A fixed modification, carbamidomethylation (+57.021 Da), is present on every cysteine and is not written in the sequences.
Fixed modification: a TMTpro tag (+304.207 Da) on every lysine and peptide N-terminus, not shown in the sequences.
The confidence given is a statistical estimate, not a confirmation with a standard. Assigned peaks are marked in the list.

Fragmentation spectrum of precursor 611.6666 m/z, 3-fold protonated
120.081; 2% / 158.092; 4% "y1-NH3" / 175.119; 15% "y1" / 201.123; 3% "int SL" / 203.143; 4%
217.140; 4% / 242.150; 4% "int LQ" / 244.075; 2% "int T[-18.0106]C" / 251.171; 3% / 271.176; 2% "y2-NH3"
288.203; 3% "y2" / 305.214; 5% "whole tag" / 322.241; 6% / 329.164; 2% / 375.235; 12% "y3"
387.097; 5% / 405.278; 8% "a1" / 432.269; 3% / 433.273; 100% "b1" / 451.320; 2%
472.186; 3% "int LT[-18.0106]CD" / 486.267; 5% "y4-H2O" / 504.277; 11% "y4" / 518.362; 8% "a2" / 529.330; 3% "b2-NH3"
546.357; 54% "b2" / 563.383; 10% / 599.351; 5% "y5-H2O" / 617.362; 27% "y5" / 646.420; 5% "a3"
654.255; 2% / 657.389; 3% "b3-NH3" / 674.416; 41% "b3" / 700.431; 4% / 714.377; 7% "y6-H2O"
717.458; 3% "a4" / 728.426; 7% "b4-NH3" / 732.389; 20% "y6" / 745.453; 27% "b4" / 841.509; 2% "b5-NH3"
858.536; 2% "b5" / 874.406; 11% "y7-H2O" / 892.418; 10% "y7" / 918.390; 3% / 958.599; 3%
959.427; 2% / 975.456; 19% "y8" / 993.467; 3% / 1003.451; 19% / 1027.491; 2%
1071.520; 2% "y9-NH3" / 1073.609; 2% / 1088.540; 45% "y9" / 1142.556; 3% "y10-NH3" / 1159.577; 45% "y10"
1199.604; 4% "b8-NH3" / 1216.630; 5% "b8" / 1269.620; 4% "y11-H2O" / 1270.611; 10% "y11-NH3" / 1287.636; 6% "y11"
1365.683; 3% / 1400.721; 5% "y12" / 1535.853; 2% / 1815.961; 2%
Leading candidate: QLQALT[-18.0106]CDLESLR
ID confidence: good
Molecular formula: C72[13C]7H134N20[15N]2O25S
Precursor mass error: -0.4 ppm
Share of listed intensity explained: 86%
Backbone bonds with an ion: 12 of 12
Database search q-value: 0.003
Protein's organism: Rattus norvegicus
Neutral mass: 1831.978 Da

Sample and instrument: Origin (species): Rattus norvegicus. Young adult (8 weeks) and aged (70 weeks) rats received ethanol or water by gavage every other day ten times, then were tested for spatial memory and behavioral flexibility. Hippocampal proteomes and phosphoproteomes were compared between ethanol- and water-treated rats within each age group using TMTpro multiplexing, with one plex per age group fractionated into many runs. Conditions of this sample: material: hippocampus; time: aged (70 weeks old at start); tmt mix: ethanol gavage and water gavage rats; fraction: 1. Cleaved with trypsin. Data acquired on Q Exactive HF.